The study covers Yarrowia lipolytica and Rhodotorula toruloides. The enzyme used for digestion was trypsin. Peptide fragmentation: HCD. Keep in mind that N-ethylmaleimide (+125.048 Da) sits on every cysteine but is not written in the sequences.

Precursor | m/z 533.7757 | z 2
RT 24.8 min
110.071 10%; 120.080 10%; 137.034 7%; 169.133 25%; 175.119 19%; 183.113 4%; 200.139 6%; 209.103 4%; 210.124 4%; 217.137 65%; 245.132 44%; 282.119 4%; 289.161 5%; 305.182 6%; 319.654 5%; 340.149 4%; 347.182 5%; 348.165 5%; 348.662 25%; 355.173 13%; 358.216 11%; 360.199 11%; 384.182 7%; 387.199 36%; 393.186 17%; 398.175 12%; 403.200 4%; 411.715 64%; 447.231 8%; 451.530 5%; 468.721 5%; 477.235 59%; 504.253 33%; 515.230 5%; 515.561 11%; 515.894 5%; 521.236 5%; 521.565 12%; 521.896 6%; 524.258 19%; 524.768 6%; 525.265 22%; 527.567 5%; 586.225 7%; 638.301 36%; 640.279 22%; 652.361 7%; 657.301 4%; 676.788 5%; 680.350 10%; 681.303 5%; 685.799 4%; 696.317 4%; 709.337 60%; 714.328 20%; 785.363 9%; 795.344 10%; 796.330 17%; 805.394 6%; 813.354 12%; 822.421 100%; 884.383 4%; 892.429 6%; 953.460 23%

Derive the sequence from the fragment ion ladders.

The precursor at m/z 533.7757, charge 2+, has a neutral mass of 1065.537 Da.

We read the y series from the C-terminus, starting from water plus a proton (19.018):
y1 175.119: +156.101 = R
y3 387.199: +212.080 = a gap consistent with D + P
y4 524.258: +137.059 = H
y5 638.301: +114.043 = N
y6 709.337: +71.036 = A
y7 822.421: +113.084 = L/I
y8 953.460: +131.039 = M
From the final y ion to the full peptide (MH+): 113.08 = L/I

b series, read from the N-terminus, starting from a proton (1.007):
b2 245.132: +244.125 = a gap consistent with F + P, or L/I + M
b3 358.216: +113.084 = L/I
b(n) 680.350: +322.134 = a stretch of undetermined residues
b(n) 892.429: +212.079 = a gap consistent with D + P
Spacing between the final b ion and MH+ minus water: 156.10 = R

So far the sequence reads LMLANH<gap 212.079>R, with masses in place of the unread parts. L = Leu or Ile.

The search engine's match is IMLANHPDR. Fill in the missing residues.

- PD: calculated 212.080, observed 212.079
Total: 1065.539 Da calculated, 1065.537 Da from the precursor.

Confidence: 99%
Fragment annotation:
immonium H	110.071
y1+	175.119
a2+	217.137
b2+	245.132
y5++	319.654
y6++	355.173
b3+	358.216
y3+	387.199
y7-NH3++	403.200
y7++	411.715
y8-NH3++	468.721
y8++	477.235
y4+	524.258
prec-H2O++	524.768
prec-NH3++	525.265
y5+	638.301
a6+	652.361
b6+	680.350
y6+	709.337
y7-NH3+	805.394
y7+	822.421
b8+	892.429
y8+	953.460